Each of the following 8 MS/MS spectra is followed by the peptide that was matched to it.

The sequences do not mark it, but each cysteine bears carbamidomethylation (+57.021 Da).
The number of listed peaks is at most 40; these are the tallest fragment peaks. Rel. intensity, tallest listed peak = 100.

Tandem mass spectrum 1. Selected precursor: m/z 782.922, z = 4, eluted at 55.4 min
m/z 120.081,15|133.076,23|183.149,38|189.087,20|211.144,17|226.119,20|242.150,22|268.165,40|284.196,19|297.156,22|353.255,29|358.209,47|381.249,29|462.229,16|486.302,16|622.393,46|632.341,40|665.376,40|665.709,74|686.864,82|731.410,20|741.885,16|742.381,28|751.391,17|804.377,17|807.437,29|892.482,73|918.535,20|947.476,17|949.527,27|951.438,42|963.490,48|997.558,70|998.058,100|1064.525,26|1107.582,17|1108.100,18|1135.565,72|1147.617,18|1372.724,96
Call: TSSEVGKDFLAPLGILQPQAIANYEKPNK - 90%
Bond coverage: 12 of 28
Interpreted peaks: y3 at 358.209, y4 at 486.302, y8 at 963.490, y10 at 1147.617, y12 at 1372.724, y12++ at 686.864, y14++ at 807.437, y16++ at 892.482, y18++ at 997.558, y18+++ at 665.376, b2 at 189.087, b8 at 804.377, b9 at 951.438, b10 at 1064.525, b11 at 1135.565, y13-H2O++ at 741.885, y13-NH3++ at 742.381, internal PL-CO at 183.149, internal PL at 211.144, internal QP at 226.119, internal LQ at 242.150, internal PLG at 268.165, internal LGI at 284.196, internal PQA at 297.156, internal PLGI at 381.249, internal PLGILQ at 622.393, F immonium at 120.081, y18+++ isotope at 665.709, y18++ isotope at 998.058

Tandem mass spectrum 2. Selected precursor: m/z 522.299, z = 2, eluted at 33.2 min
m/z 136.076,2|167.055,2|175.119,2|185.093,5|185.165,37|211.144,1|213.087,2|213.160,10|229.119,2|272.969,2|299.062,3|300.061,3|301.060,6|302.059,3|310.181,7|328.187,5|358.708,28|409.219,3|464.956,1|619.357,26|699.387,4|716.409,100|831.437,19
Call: VIDPPIYAR - 99%
Bond coverage: 5 of 8
Interpreted peaks: y1 at 175.119, y3 at 409.219, y5 at 619.357, y5++ at 310.181, y6 at 716.409, y6++ at 358.708, y7 at 831.437, b2 at 213.160, b3 at 328.187, y6-NH3 at 699.387, a2 at 185.165, internal DP-CO at 185.093, internal PI at 211.144, internal DP at 213.087, internal ID at 229.119, Y immonium at 136.076

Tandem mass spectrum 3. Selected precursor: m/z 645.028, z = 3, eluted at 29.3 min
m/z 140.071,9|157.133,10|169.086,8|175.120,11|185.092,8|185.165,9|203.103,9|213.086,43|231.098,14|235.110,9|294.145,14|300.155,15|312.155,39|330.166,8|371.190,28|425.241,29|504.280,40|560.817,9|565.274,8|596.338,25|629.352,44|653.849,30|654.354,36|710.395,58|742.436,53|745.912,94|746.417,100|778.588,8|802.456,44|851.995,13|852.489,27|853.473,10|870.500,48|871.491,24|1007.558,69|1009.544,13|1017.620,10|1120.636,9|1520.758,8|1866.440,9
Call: ETVLAIDAIHQLGFIHR - 99%
Bond coverage: 12 of 16
Interpreted peaks: y1 at 175.120, y5 at 629.352, y6 at 742.436, y7 at 870.500, y8 at 1007.558, y8++ at 504.280, y9 at 1120.636, y9++ at 560.817, y10++ at 596.338, y11++ at 653.849, y12++ at 710.395, y13++ at 745.912, y14++ at 802.456, y15++ at 851.995, b2 at 231.098, b3 at 330.166, y7-NH3 at 853.473, b2-H2O at 213.086, b3-H2O at 312.155, b4-H2O at 425.241, a2 at 203.103, internal AID at 300.155, internal AIDA at 371.190, y11++ isotope at 654.354, y13++ isotope at 746.417

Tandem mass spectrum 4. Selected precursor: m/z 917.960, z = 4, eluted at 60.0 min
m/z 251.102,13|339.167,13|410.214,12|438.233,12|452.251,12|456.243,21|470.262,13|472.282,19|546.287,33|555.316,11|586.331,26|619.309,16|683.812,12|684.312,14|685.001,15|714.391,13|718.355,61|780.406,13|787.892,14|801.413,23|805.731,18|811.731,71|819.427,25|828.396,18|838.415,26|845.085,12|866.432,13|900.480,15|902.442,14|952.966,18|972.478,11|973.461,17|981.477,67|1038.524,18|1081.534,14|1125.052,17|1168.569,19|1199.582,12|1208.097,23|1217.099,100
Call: (carb)-SGLYSLSSVVTVPSSSLGTQTYICNVNHKPSNTK - 90%
Bond coverage: 10 of 33
Interpreted peaks: y5 at 546.287, y13++ at 787.892, y14++ at 838.415, y15++ at 902.442, y16++ at 952.966, y17++ at 981.477, y19++ at 1081.534, y20++ at 1125.052, y21++ at 1168.569, y22++ at 1217.099, y22+++ at 811.731, y17-H2O++ at 972.478, y22-H2O++ at 1208.097, internal YS at 251.102

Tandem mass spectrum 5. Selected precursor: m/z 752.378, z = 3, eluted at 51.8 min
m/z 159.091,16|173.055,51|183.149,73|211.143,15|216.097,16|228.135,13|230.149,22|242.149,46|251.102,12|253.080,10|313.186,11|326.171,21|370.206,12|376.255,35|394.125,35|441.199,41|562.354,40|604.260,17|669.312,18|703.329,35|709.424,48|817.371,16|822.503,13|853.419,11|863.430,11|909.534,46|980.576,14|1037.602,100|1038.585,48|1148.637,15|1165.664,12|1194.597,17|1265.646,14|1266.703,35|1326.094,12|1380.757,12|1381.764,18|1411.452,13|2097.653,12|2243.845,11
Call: (carb)-EPLDDYVNTQGASLFSVTKK - 99%
Bond coverage: 11 of 19
Interpreted peaks: y3 at 376.255, y5 at 562.354, y6 at 709.424, y7 at 822.503, y8 at 909.534, y9 at 980.576, y10 at 1037.602, y11 at 1165.664, y12 at 1266.703, y13 at 1380.757, b1 at 173.055, y11-NH3 at 1148.637, internal PL-CO at 183.149, internal PL at 211.143, internal NT at 216.097, internal TK at 230.149, internal PLD at 326.171, internal DDY at 394.125, internal PLDD at 441.199, internal PLDDY at 604.260, internal PLDDYV at 703.329, y13 isotope at 1381.764

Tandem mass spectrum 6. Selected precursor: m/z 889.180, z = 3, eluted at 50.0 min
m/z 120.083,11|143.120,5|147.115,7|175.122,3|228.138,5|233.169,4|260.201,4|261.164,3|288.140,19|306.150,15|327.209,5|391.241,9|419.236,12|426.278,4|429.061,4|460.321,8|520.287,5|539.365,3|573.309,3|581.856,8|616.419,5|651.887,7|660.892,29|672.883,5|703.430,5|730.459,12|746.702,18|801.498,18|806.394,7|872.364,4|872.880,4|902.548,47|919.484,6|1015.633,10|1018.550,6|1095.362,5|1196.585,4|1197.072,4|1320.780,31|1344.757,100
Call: VEALIHAAGKAKRASFITANGVSLLK - 90%
Bond coverage: 10 of 25
Interpreted peaks: y1 at 147.115, y2 at 260.201, y4 at 460.321, y6 at 616.419, y7 at 730.459, y8 at 801.498, y9 at 902.548, y10 at 1015.633, y11++ at 581.856, y13 at 1320.780, y13++ at 660.892, y13-H2O++ at 651.887, internal ASF-H2O at 288.140, internal ASF at 306.150, internal ASFI at 419.236, F immonium at 120.083

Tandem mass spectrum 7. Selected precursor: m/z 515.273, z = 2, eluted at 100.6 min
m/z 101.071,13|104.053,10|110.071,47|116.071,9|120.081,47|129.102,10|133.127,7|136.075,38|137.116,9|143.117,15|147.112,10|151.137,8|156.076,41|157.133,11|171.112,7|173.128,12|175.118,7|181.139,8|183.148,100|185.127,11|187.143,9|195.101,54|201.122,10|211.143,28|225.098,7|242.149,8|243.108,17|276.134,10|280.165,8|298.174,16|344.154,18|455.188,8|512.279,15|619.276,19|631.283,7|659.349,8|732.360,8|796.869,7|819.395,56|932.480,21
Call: PLSLFQTSH - 99%
Bond coverage: 7 of 8
Interpreted peaks: y1 at 156.076, y2 at 243.108, y3 at 344.154, y5 at 619.276, y6 at 732.360, y7 at 819.395, y8 at 932.480, b2 at 211.143, b3 at 298.174, y2-H2O at 225.098, y4-NH3 at 455.188, b3-H2O at 280.165, a2 at 183.148, internal LS-CO at 173.128, internal LS at 201.122, internal FQ at 276.134, Q immonium at 101.071, H immonium at 110.071, F immonium at 120.081

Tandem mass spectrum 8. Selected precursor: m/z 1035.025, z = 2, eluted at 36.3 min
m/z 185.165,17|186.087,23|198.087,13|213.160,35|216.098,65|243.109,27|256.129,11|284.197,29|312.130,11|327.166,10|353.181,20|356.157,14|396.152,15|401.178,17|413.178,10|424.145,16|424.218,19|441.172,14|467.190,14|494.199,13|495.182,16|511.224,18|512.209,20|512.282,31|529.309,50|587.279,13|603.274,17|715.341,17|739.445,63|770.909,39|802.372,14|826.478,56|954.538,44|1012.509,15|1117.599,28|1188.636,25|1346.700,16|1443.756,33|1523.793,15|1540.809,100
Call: NTNAGAPPGTAYQSPLPLSRG - 99%
Bond coverage: 11 of 20
Interpreted peaks: y5 at 529.309, y7 at 739.445, y8 at 826.478, y9 at 954.538, y10 at 1117.599, y11 at 1188.636, y13 at 1346.700, y14 at 1443.756, y15 at 1540.809, y15++ at 770.909, b2 at 216.098, b4 at 401.178, y5-NH3 at 512.282, y15-NH3 at 1523.793, b2-H2O at 198.087, b3-H2O at 312.130, b5-NH3 at 441.172, b6-H2O at 511.224, b6-NH3 at 512.209, internal NA at 186.087, internal NAG at 243.109, internal PGT at 256.129, internal PGTA at 327.166, internal PPGT at 353.181, internal PPGTA at 424.218, internal PPGTAY at 587.279

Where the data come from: The material is from Homo sapiens. MS/MS fragmentation: HCD.